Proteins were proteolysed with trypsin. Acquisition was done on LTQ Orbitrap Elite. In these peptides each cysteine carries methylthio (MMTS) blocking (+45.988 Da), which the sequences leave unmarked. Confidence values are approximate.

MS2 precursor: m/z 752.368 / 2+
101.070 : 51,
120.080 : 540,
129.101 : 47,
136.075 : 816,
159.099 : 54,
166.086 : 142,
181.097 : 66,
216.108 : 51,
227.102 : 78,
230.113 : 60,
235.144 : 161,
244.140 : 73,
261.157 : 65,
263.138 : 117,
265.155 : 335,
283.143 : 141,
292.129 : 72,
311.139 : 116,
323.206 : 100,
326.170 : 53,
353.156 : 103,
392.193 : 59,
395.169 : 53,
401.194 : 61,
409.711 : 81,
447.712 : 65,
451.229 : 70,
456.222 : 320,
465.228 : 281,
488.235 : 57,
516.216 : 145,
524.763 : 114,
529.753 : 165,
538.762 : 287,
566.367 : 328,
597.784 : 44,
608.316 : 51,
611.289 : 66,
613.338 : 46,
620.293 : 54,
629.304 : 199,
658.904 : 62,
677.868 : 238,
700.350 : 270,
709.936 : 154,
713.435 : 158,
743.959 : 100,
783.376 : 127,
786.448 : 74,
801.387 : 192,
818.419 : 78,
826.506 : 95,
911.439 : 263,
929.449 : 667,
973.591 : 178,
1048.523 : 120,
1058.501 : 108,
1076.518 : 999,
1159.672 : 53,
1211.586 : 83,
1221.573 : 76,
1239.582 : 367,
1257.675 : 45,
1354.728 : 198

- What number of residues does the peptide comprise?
  The peptide has 12 residues.

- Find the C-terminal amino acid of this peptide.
  That is phenylalanine (F).

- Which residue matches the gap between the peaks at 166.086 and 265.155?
  The gap amounts to 99.069; the matching residue is valine (V) at residue mass 99.068.

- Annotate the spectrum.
  y1+ +F (166.09), y2+ +V (265.16), b3+ +TNH (353.16), b4+ +Y (516.22), b5+ +L (629.30), b6+ +A (700.35), b7+ +T (801.39), b7++ (401.19), b8+ +Q (929.45), b8++ (465.23), b9+ +F (1076.52), b9++ (538.76), b10+ +Y (1239.58), b10++ (620.29), b5-H2O+ (611.29), b7-H2O+ (783.38), b7-H2O++ (392.19), b8-H2O+ (911.44), b8-H2O++ (456.22), b9-H2O+ (1058.50), b9-H2O++ (529.75), b10-H2O+ (1221.57), a9+ (1048.52), a10+ (1211.59), internal TQ (230.11), internal YV-CO (235.14), internal YV (263.14), internal FY-CO (283.14), internal FY (311.14), immonium Q (101.07), immonium F (120.08), immonium Y (136.08)

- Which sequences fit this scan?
  TNHYLATQFYVF
Estimated probability: 99%